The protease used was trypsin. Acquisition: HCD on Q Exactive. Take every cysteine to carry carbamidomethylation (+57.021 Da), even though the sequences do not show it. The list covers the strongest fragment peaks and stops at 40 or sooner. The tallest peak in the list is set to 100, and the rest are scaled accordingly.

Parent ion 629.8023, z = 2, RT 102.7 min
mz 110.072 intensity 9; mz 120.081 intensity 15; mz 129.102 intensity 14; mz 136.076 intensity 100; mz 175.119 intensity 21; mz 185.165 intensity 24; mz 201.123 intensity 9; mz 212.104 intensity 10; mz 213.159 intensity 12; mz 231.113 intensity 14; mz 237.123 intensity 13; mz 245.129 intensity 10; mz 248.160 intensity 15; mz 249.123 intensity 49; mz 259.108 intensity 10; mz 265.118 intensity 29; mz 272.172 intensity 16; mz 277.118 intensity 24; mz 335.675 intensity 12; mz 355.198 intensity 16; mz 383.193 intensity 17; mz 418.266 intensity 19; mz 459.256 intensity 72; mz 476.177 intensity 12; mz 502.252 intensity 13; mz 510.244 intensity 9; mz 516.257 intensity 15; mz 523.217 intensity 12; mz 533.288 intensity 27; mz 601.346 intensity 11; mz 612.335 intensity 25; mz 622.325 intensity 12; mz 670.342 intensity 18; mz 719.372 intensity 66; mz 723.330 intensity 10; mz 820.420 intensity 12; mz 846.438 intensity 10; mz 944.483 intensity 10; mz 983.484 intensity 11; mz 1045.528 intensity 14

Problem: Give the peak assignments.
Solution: 175.119: y1, 272.172: y2, 533.288: y4, 670.342: y5, 335.675: y5++, 476.177: b5, 516.257: y4-NH3, 110.072: imm. H, 120.081: imm. F, 136.076: imm. Y

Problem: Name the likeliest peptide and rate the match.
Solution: [Gln->pyro-Glu]-QSYGGLHNFPR, secure, 99%
Likely interfering peptide: EFYTPYPNTK, 2+, precursor 630.30. Ions: 248.160: y2, 277.118: b2, 459.256: y4, 719.372: y6, 820.420: y7, 983.484: y8